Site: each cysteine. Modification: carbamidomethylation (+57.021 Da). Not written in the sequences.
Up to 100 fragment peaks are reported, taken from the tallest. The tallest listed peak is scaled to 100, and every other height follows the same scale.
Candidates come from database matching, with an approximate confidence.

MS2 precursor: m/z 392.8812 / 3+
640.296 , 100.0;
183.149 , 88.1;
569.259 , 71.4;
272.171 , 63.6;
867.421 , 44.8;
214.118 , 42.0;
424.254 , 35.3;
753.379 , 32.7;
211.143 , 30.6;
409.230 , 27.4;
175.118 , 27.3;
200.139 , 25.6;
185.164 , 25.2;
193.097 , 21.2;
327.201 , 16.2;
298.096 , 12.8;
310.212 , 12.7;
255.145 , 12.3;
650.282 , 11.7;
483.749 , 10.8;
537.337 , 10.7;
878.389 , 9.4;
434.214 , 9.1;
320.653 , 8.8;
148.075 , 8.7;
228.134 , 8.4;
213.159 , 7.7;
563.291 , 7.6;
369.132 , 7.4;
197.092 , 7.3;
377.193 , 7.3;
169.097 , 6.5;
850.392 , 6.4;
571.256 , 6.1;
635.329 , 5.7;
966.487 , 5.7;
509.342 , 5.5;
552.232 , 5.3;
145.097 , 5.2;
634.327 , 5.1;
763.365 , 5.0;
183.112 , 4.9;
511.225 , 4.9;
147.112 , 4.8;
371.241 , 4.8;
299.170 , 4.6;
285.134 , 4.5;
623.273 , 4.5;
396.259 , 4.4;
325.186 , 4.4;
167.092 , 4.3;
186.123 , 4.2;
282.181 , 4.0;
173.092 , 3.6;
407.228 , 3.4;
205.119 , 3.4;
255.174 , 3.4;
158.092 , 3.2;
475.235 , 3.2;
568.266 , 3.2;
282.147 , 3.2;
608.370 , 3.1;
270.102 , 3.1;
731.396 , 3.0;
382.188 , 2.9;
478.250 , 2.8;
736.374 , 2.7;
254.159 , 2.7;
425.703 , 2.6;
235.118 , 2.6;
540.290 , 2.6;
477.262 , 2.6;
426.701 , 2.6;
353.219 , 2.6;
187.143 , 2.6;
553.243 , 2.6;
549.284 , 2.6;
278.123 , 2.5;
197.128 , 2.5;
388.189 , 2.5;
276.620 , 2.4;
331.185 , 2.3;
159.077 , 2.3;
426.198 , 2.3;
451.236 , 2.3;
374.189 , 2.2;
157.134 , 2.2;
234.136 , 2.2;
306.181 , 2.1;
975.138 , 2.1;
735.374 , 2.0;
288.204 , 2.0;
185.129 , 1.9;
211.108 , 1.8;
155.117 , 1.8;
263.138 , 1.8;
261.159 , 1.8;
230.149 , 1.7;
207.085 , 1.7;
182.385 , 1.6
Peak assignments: 157.134 internal-IA-CO, 158.092 y1-NH3+, 175.118 y1+, 183.149 a2+, 185.129 internal-IA, 185.164 internal-IV-CO, 186.123 internal-VN-CO, 200.139 internal-NI-CO, 205.119 y3++, 211.143 b2+, 213.159 internal-IV, 214.118 internal-VN, 228.134 internal-NI, 235.118 internal-HP, 254.159 y2-H2O+, 255.145 y2-NH3+, 270.102 internal-CH-CO, 272.171 y2+, 276.620 y4-NH3++, 285.134 y4++, 298.096 internal-CH, 299.170 internal-NIA, 310.212 b3+, 320.653 y5++, 327.201 internal-IVN, 369.132 internal-ACH, 377.193 y6++, 396.259 a4+, 407.228 b4-NH3+, 409.230 y3+, 424.254 b4+, 425.703 y7-NH3++, 434.214 y7++, 475.235 y8-NH3++, 483.749 y8++, 509.342 a5+, 537.337 b5+, 540.290 y9++, 552.232 y4-NH3+, 569.259 y4+, 608.370 b6+, 623.273 y5-NH3+, 640.296 y5+, 753.379 y6+, 850.392 y7-NH3+, 867.421 y7+, 966.487 y8+
Peptide: PIVNIACHPR
Reliability: high
Could also be: none close
Elemental formula: C51H85N17O13S
Explained intensity: 79%
Cleavages seen: 9 of 9
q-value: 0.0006
Stretches of unproven order: none

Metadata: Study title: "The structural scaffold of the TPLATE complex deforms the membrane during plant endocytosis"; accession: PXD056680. Taxon: Arabidopsis thaliana. The protease here was trypsin.